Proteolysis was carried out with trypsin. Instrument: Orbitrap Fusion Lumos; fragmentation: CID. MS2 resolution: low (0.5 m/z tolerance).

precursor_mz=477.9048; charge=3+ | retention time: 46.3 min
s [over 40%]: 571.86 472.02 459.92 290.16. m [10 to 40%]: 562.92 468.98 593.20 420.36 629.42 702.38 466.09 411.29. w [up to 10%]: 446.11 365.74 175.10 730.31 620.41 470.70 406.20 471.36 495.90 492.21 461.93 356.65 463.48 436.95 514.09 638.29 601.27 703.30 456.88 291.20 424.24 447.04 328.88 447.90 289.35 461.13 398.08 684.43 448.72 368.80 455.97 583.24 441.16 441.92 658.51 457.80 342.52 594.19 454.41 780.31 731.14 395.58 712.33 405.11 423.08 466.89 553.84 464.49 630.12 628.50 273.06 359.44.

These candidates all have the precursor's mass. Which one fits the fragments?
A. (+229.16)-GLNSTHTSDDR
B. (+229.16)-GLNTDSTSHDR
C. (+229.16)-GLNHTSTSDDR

It's A: (+229.16)-GLNSTHTSDDR.

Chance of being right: 99%
Marked peaks:
y1	175.10
y2	290.16
y6^2	365.74
b6-H2O^2	411.29
b6^2	420.36
y8^2	459.92
prec-H2O^3	472.02
y4	492.21
b9-H2O^2	562.92
b9^2	571.86
y5	593.20
y5+i	594.19
b4	601.27
b10^2	629.42
b5-H2O	684.43
b5	702.38
b5+i	703.30
y6	730.31
y6+i	731.14